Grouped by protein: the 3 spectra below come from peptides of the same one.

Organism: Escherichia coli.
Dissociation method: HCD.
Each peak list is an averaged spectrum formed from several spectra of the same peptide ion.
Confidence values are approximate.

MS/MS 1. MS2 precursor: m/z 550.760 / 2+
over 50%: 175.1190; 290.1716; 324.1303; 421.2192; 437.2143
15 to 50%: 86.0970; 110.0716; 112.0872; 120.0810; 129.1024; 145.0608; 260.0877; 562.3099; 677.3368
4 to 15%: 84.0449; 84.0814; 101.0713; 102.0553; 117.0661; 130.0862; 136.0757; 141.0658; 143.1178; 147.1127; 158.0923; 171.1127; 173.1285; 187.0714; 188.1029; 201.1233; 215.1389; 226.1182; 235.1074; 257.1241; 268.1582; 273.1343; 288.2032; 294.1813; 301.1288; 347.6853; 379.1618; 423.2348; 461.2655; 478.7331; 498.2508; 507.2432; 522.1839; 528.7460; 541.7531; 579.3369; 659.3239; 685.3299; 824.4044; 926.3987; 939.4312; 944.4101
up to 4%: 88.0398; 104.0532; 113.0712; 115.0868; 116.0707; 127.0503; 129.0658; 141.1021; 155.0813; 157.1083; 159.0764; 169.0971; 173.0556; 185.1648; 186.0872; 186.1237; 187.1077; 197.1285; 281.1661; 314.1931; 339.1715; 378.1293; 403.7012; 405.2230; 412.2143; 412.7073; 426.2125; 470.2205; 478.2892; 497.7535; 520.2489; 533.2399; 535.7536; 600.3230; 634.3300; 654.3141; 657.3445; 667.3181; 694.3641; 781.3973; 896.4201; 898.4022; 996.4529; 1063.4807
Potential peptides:
  SGDFDTFRR, confident
Peak assignments:
  175.12 y1
  478.29 y3
  579.34 y4
  290.17 y4²⁺
  694.36 y5
  347.69 y5²⁺
  421.22 y6²⁺
  478.73 y7²⁺
  507.24 y8²⁺
  145.06 b2
  260.09 b3
  522.18 b5
  926.40 b8
  157.11 y1-H2O
  158.09 y1-NH3
  314.19 y2-NH3
  461.27 y3-NH3
  562.31 y4-NH3
  281.17 y4-H2O²⁺
  677.34 y5-NH3
  339.17 y5-NH3²⁺
  824.40 y6-NH3
  412.21 y6-H2O²⁺
  412.71 y6-NH3²⁺
  939.43 y7-NH3
  470.22 y7-NH3²⁺
  996.45 y8-NH3
  127.05 b2-H2O
  117.07 a2
  898.40 a8
  541.75 precursor-H2O²⁺
  173.06 internal GD
  378.13 internal DFD
  405.22 internal TFR
  520.25 internal DTFR
  88.04 imm(D)
  112.09 imm(R-NH3)
  120.08 imm(F)

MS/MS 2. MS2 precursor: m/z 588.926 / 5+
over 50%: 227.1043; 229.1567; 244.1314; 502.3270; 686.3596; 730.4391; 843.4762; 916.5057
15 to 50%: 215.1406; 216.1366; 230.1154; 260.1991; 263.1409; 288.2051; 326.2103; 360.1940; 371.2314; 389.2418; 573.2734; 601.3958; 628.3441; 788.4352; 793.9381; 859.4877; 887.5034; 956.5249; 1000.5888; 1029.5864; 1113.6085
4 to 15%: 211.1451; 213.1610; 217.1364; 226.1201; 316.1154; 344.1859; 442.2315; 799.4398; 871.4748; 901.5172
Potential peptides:
  SKPEMLIELFRIEVPEIGEEVIEIK, confident
Peak assignments:
  260.20 y2
  389.24 y3
  502.33 y4
  601.40 y5
  730.44 y6
  859.49 y7
  916.51 y8
  1029.59 y9
  628.34 y11²⁺
  216.14 b2
  442.23 b4
  573.27 b5
  686.36 b6
  799.44 b7
  793.94 b13²⁺
  843.48 b14²⁺
  956.52 b16²⁺
  371.23 y3-H2O
  213.16 internal VI
  227.10 internal PE
  316.12 internal GEE

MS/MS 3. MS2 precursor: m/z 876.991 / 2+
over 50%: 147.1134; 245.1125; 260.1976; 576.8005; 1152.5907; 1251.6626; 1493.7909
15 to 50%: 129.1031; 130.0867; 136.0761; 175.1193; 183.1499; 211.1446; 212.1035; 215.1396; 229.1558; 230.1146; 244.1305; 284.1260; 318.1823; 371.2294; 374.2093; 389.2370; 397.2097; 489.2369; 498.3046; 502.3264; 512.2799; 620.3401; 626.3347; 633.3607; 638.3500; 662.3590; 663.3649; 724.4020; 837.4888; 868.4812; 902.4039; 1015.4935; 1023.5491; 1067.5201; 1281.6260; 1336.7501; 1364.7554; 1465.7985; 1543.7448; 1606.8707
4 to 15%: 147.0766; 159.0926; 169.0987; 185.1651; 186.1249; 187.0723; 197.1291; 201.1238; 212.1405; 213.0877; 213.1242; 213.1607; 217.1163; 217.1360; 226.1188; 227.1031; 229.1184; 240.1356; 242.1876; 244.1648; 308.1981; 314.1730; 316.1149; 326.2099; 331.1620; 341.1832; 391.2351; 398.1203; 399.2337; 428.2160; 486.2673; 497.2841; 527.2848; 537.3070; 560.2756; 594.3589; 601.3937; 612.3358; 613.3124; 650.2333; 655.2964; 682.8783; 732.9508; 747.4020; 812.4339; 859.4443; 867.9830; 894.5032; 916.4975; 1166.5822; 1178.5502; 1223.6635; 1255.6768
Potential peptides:
  RIEVPEIGEEVIEIK, confident
Peak assignments:
  147.11 y1
  260.20 y2
  389.24 y3
  502.33 y4
  601.39 y5
  916.50 y8
  1255.68 y11
  399.23 b3
  498.30 b4
  724.40 b6
  837.49 b7
  894.50 b8
  1023.55 b9
  512.28 b9²⁺
  1152.59 b10
  576.80 b10²⁺
  1251.66 b11
  626.33 b11²⁺
  1364.76 b12
  682.88 b12²⁺
  1493.79 b13
  747.40 b13²⁺
  1606.87 b14
  129.10 y1-H2O
  130.09 y1-NH3
  242.19 y2-H2O
  371.23 y3-H2O
  1336.75 y12-H2O
  1465.80 y13-H2O
  1223.66 a11
  867.98 precursor-H2O²⁺
  868.48 precursor-NH3²⁺
  185.17 internal VI-CO
  187.07 internal GE
  197.13 internal VP
  201.12 internal EV-CO
  213.16 internal VI
  227.10 internal PE
  229.12 internal EV
  316.11 internal GEE
  397.21 internal PEIG
  655.30 internal PEIGEE

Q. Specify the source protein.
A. Transcription termination/antitermination protein NusA (nusA, P0AFF6).

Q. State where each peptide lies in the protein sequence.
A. SGDFDTFRR (53-61), SKPEMLIELFRIEVPEIGEEVIEIK (200-224), RIEVPEIGEEVIEIK (210-224).

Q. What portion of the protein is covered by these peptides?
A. 34 of 495 residues; coverage 7%.